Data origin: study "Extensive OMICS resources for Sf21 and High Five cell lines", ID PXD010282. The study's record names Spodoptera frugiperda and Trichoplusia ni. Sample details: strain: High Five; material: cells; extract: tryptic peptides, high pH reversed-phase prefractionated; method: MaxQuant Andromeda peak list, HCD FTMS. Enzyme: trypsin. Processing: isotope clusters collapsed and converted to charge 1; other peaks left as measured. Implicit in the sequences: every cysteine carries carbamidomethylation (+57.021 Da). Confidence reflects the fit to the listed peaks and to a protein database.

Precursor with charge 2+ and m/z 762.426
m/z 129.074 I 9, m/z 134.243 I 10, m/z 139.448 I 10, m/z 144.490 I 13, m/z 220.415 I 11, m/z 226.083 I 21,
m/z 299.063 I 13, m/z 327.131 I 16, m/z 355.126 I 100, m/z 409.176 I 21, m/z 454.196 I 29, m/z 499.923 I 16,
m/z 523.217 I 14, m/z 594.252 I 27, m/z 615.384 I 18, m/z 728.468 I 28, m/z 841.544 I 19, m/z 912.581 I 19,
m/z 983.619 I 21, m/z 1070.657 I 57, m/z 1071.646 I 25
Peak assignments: {"615.384": "y5", "728.468": "y6 +L", "841.544": "y7 +I", "912.581": "y8 +A", "983.619": "y9 +A", "1070.657": "y10 +S", "226.083": "b2 +[Gln->pyro-Glu]-QN", "355.126": "b3 +E", "454.196": "b4 +V", "523.217": "b5-H2O", "594.252": "b6-H2O", "327.131": "a3"}
Interpretation: [Gln->pyro-Glu]-QNEVSAAILQNILK, 99%
Molecular formula: C67H114N18O22 | Explained intensity: 74% | Backbone bonds with an ion: 8 of 13 | Source protein: Rho GTPase-activating protein 190 isoform X1 (LOC113498072, A0A7E5VZJ4) | Location: 175-188 | Organism: Trichoplusia ni